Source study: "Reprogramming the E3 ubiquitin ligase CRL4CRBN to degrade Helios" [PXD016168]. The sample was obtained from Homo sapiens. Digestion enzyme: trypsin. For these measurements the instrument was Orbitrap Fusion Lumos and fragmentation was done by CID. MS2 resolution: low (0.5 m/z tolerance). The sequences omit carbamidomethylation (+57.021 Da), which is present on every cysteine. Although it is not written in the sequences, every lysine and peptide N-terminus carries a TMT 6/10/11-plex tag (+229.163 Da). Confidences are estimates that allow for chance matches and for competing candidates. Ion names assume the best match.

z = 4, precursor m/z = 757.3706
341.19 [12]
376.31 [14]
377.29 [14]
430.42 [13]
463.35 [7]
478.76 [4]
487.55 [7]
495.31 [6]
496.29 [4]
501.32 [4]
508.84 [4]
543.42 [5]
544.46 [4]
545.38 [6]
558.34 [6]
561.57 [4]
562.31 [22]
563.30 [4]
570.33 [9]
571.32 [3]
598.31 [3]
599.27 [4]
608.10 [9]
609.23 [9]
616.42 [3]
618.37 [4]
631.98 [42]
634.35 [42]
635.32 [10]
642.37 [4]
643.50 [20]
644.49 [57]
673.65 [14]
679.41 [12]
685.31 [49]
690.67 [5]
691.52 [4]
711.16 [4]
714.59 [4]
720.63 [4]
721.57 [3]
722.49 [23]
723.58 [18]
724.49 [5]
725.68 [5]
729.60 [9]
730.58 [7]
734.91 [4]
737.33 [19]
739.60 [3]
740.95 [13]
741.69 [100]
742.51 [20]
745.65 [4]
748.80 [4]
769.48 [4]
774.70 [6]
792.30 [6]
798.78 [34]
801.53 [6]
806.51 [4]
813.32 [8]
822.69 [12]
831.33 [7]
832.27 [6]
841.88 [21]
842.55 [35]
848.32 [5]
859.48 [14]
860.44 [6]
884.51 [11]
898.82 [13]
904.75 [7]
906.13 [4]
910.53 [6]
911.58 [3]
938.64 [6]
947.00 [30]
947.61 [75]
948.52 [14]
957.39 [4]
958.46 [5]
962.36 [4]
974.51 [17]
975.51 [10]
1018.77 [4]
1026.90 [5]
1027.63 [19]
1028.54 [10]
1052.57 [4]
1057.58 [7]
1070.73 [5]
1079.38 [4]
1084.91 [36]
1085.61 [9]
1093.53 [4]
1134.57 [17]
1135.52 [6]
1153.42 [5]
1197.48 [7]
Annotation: {"376.31": "y1", "430.42": "y4^2 or b5^2", "545.38": "y2-17", "631.98": "y13^3", "634.35": "b3", "635.32": "b3 13C", "673.65": "y8^2", "685.31": "y14^3", "722.49": "y3", "798.78": "y10^2 or y17^3", "822.69": "b18^3", "841.88": "y11^2 or b12^2", "859.48": "y4 or b5", "884.51": "y19^3 or b19^3", "898.82": "y12^2", "906.13": "b13^2", "947.00": "y13^2", "974.51": "b6", "975.51": "b6 13C", "1084.91": "y15^2 or b16^2", "1085.61": "y6-18", "1134.57": "b7", "1135.52": "b7 13C"}
Matches:
#1 M(ox)PCPQDCPISLHELMIHCWK 0.99
Modifications: oxidation on M1 | Formula: C126[13C]8H210N32[15N]2O35S5 | Precursor error: +0.7 ppm | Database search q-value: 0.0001 | Source protein: Tyrosine-protein kinase Fyn (FYN, P06241) | Species: Homo sapiens | Observed mass: 3025.453 Da | Residues whose order the peaks leave open: M1-C3, P4-D6, I9-H12, L14-H17